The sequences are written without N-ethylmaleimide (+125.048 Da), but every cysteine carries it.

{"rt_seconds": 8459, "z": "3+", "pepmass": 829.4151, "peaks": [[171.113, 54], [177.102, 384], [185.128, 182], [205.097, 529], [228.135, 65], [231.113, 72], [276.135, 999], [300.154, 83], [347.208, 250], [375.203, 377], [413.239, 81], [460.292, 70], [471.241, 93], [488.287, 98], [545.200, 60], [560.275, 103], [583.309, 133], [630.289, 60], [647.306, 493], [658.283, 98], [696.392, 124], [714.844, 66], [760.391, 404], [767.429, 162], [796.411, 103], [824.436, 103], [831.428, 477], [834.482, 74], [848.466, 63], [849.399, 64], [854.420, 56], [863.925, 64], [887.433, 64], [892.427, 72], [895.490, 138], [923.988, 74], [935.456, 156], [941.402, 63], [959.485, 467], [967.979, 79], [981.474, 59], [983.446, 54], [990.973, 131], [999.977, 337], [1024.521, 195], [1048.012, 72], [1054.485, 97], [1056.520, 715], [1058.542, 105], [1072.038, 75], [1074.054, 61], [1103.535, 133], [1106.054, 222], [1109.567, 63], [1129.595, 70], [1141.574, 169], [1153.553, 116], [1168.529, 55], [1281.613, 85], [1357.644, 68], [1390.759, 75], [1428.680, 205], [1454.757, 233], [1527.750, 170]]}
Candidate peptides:
1) GFAVIEYDHPVEAVQAISM[Oxidation]LDR[Label:13C(6)15N(4)] (0.99)
Modifications: oxidation on M19 and a heavy SILAC label on R22
Precursor mass error: +1.9 ppm
Explained intensity: 85%
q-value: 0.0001
Source protein: FI21236p1 (rump, Q9VHC7)
Residues: 273-294
Species: Drosophila melanogaster
Order not shown by the fragments: G1-F2, Y7-D8, P10-E12
Marked peaks:
ion	m/z
y1	185.128
y2	300.154
y3	413.239
y4	560.275
y5	647.306
y6	760.391
y7	831.428
y8	959.485
y10	1129.595
y13	1454.757
y14++	796.411
y16++	935.456
y17++	999.977
y18++	1056.520
y19++	1106.054
y20++	1141.574
b2	205.097
b3	276.135
b4	375.203
b5	488.287
b12	1357.644
b13	1428.680
b13++	714.844
b14	1527.750
b16++	863.925
y5-CH4SO	583.309
y6-CH4SO	696.392
y7-CH4SO	767.429
y8-CH4SO	895.490
y8-H2O++	471.241
y13-CH4SO	1390.759
y17-CH4SO++	967.979
y17-H2O++	990.973
y18-CH4SO++	1024.521
y18-NH3++	1048.012
y19-CH4SO++	1074.054
y20-CH4SO++	1109.567
a2	177.102
a4	347.208
a5	460.292
internal AV	171.113
internal VQ	228.135
internal EYDH	545.200

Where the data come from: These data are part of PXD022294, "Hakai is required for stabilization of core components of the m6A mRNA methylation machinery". Derived from Drosophila melanogaster. Sample conditions: strain: S2R+; material: cells; silac mix: Hakai knockdown (heavy) vs lacZ control knockdown (light), forward. The proteins had been digested by trypsin. These are HCD spectra acquired on Q Exactive Plus.